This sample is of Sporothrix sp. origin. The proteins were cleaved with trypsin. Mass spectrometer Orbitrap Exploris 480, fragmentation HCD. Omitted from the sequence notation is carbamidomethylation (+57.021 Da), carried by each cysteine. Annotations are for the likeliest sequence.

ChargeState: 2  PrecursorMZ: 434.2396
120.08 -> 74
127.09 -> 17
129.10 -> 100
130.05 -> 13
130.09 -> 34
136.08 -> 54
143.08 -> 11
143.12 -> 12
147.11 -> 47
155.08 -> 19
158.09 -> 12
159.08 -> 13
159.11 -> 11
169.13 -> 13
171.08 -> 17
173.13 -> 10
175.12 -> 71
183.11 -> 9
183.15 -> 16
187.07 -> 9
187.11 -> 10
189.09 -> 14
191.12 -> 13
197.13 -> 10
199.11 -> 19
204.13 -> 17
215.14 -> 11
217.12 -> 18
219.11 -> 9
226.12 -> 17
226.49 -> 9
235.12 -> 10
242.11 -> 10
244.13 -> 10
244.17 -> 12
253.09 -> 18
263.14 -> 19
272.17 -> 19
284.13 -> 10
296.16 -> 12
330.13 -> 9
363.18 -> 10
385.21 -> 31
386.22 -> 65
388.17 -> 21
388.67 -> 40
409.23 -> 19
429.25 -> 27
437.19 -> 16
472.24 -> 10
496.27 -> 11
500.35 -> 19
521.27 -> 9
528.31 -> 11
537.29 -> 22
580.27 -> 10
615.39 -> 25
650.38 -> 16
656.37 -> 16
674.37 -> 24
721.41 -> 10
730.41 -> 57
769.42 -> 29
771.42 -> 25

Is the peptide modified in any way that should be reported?
No, none to report.

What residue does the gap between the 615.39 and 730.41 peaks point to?
The gap amounts to 115.02; the matching residue is aspartate (D) at residue mass 115.03.

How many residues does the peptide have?
7 residues long.

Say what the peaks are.
175.12 → y1
730.41 → y6
615.39 → y5
500.35 → y4
253.09 → b2
158.09 → y1-NH3
580.27 → b5

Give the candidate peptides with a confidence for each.
HDDVLLR (almost certain, 99%)